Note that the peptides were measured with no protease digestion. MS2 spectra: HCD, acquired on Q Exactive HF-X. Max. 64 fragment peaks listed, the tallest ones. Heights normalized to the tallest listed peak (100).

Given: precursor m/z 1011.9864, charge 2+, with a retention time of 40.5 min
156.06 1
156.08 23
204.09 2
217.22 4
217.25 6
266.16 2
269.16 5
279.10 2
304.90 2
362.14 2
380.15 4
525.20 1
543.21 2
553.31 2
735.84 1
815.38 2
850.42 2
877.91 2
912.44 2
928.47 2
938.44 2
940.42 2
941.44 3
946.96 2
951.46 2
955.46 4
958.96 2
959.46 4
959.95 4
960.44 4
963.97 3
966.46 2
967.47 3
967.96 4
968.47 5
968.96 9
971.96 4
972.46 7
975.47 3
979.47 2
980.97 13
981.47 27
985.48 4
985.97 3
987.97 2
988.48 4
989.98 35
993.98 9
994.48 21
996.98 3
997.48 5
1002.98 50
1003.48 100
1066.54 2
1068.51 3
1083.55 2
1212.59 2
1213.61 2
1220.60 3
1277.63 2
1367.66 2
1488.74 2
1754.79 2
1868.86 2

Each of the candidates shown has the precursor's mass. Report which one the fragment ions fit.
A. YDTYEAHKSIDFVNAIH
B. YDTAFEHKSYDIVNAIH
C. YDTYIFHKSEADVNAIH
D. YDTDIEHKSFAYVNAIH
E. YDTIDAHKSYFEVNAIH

The answer is C. Matched b and y ions per candidate: 9 for A, 8 for B, 15 for C, 8 for D and 8 for E.

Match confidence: 99%
Interpreted peaks: [(156.08, "y1"), (269.16, "y2"), (553.31, "y5"), (955.46, "y9"), (1083.55, "y10"), (1220.60, "y11"), (1367.66, "y12"), (279.10, "b2"), (380.15, "b3"), (543.21, "b4"), (940.42, "b7"), (1068.51, "b8"), (735.84, "b12++"), (1754.79, "b15"), (877.91, "b15++"), (362.14, "b3-H2O"), (525.20, "b4-H2O"), (1002.98, "parent-H2O++"), (1003.48, "parent-NH3++"), (266.16, "internal-HK")]